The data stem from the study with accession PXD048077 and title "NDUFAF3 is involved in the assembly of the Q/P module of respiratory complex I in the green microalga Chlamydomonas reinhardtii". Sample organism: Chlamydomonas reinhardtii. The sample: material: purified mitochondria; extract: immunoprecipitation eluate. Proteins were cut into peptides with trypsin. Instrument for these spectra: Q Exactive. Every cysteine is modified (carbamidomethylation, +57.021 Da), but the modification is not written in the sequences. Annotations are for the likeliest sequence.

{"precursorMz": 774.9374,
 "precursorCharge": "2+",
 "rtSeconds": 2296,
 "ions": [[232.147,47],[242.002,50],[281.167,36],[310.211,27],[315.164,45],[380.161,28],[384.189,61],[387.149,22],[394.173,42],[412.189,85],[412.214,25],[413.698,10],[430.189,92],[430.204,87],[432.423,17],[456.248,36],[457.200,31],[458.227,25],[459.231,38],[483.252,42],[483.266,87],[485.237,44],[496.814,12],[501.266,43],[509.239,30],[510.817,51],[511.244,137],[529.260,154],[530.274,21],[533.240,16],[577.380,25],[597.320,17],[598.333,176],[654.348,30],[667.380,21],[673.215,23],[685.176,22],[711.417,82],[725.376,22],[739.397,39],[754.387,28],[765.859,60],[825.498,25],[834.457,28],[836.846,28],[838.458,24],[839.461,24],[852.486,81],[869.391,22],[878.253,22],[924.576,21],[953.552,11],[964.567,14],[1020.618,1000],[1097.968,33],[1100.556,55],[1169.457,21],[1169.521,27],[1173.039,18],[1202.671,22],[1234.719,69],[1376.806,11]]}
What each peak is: y9 (1020.62), y5 (598.33), b6 (529.26), b6-H2O (511.24), b5 (430.19), y4-H2O (483.27), b5-H2O (412.19), y6 (711.42), y11 (1234.72), y9 2+ (510.82), b4 (315.16), a6 (501.27), int(PVL) (310.21), b9 (838.46), b9 isotope (839.46), b8 (725.38), y13 (1376.81)
Putative IDs:
- TAAADVPVLLPQTPR	99%
Elemental formula: C69H117N19O21
Error: -4.4 ppm
Backbone bonds with an ion: 7 of 14
Protein match: HotDog ACOT-type domain-containing protein (CHLRE_16g683350v5, A0A2K3CUX0)
Location: 311-325
Order taken from the database: T1-A2, P7-V8, P11-R15